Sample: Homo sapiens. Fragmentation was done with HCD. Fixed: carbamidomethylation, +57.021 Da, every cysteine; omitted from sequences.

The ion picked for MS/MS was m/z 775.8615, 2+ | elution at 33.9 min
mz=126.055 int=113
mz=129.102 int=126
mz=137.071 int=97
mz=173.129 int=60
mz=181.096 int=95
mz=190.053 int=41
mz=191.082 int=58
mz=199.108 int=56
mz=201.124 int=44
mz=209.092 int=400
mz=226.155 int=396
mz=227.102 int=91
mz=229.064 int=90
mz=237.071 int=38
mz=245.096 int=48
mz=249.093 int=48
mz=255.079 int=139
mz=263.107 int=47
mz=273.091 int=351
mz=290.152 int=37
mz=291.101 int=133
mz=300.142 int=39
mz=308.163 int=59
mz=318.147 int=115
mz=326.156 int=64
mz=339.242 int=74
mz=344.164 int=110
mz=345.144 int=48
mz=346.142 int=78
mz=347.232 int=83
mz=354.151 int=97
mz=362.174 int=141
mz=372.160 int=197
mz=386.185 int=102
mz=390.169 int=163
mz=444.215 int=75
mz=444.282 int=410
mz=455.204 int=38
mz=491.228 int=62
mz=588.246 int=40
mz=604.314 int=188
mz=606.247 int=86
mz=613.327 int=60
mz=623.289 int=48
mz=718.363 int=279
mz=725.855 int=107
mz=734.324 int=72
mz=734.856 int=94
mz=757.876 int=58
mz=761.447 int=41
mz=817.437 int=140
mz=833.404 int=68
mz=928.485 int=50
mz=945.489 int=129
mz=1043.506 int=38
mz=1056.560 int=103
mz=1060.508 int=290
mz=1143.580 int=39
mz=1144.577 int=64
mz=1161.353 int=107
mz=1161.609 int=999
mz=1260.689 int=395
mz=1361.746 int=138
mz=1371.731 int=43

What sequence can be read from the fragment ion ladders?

Precursor m/z = 775.8615, charge = 2+, neutral mass = 1549.708 Da.

For the y series, read from the C-terminus and start from water plus a proton (19.018):
y ion 347.232: +328.214 = a stretch of undetermined residues
y ion 444.282: +97.050 = P
y ion 604.314: +160.032 = C(+57.02)
y ion 718.363: +114.049 = N
y ion 817.437: +99.074 = V
y ion 945.489: +128.052 = Q
y ion 1060.508: +115.019 = D
Last y ion to whole peptide (MH+): 490.21 = a stretch of undetermined residues

b ladder from the N-terminus, baseline proton = 1.007:
b1 190.053: +189.046 = M(+15.99) with the terminal +42.01
b2 291.101: +101.048 = T
b3 390.169: +99.068 = V
b5 606.247: +216.078 = maybe D + T, or E + S; order not shown

Between the cleavages of b 390.169 and y 1060.508, by the precursor mass: 101.05 = T

These steps get as far as [+42.0106]-M[+15.9949]TVTDQVNCP[gap 328.214], leaving the gaps open.

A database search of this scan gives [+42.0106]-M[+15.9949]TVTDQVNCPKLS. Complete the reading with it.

328.214 = KLS (calculated 328.211)
Calculated mass 1549.712 Da; observed 1549.708 Da.

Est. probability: 99%
Fragment assignments:
- y3+, 347.232
- y4+, 444.282
- y5+, 604.314
- y6+, 718.363
- y7+, 817.437
- y8+, 945.489
- y9+, 1060.508
- b1+, 190.053
- b2+, 291.101
- b3+, 390.169
- b5+, 606.247
- y2-H2O+, 201.124
- b2-CH4SO+, 227.102
- b2-H2O+, 273.091
- b3-H2O+, 372.160
- a2+, 263.107
- a3+, 362.174
- int(PKL), 339.242
- int(TDQ), 345.144
- int(CPK), 386.185